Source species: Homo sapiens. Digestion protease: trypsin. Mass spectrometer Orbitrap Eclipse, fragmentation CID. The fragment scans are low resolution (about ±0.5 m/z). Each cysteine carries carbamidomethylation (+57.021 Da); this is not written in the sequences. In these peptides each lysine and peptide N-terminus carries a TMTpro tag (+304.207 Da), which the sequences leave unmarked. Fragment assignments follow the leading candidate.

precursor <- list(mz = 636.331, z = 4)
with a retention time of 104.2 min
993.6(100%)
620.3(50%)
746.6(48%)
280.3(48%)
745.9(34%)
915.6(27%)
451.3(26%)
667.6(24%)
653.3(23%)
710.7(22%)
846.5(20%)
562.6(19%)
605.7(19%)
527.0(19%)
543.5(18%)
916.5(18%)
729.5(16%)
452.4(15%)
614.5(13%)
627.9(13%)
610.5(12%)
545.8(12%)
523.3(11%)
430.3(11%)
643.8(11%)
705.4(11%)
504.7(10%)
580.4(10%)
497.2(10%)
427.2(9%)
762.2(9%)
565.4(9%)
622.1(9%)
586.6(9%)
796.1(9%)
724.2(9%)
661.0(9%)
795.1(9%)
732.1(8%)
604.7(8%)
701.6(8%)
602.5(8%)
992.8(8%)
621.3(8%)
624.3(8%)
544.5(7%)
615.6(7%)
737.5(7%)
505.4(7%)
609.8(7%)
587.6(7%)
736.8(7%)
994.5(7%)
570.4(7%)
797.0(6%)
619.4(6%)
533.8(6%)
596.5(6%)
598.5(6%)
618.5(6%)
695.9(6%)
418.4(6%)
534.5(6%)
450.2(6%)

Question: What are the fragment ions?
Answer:
m/z 430.3: y_4
m/z 543.5: y_5 +L
m/z 614.5: y_6 +A
m/z 729.5: y_7 +D
m/z 915.6: y_9 +GE
m/z 527.0: y_10(2+) +H
m/z 418.4: b_1 +L
m/z 565.4: b_2 +F
m/z 710.7: b_9(2+)
m/z 745.9: b_10(2+) +A
m/z 605.7: b_13(3+) +HGE
m/z 667.6: b_15(3+) +DA
m/z 705.4: b_16(3+) +L
m/z 596.5: y_6-18
m/z 562.6: y_11(2+) or b_12(3+)
m/z 544.5: y_5+i
m/z 916.5: y_9+i

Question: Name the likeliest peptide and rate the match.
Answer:
  LFDRGDFYTAHGEDALLAAR: very high

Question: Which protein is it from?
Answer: DNA mismatch repair protein Msh2 (MSH2, P43246), residues 36 to 55.

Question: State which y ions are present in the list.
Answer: y4, y5, y6, y7, y9 and y10.

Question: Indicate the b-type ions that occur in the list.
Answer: b1, b2, b9, b10, b13, b15 and b16.